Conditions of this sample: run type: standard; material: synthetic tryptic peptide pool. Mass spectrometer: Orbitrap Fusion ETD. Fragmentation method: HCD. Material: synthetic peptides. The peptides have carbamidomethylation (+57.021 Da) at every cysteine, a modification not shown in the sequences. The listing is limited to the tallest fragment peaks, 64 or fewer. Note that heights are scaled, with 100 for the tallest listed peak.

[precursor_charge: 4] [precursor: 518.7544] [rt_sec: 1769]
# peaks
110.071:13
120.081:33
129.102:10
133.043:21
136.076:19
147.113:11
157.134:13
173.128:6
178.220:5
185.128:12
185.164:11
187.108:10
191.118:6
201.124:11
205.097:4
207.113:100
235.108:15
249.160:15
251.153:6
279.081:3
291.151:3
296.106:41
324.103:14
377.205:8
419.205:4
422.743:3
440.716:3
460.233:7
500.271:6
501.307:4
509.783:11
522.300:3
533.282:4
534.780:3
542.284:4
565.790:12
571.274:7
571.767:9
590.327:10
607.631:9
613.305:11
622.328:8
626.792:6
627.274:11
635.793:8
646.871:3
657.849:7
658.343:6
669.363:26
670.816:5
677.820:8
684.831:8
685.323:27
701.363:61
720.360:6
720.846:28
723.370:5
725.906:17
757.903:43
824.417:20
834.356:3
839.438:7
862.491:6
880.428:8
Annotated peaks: 880.43 y7, 440.72 y7++, 565.79 y9++ +HI, 622.33 y10++ +L, 657.85 y11++ +A, 701.36 y12++ +S, 757.90 y13++ +I, 839.44 y14++ +Y, 613.31 y15+++ +C, 460.23 y15++++, 235.11 b2 +SF, 590.33 y10-CH4SO++, 669.36 y12-CH4SO++, 725.91 y13-CH4SO++, 720.36 b12-H2O++, 720.85 b12-NH3++, 207.11 a2, 157.13 int AL-CO, 173.13 int IS-CO, 185.13 int AL, 201.12 int IS, 251.15 int LH, 296.11 int CY-CO, 324.10 int CY, 110.07 Imm-H, 120.08 Imm-F, 133.04 Imm-C(cam), 136.08 Imm-Y, 658.34 y11++ isotope
Potential peptides:
1. SFCYISALHIHQRVHM(+15.99)G - very strong
Elemental formula: C91H138N28O24S2
Monoisotopic mass: 2070.9880 Da
Bond coverage: 8 of 16
Order taken from the database: S1-F2, H9-I10, H11-G17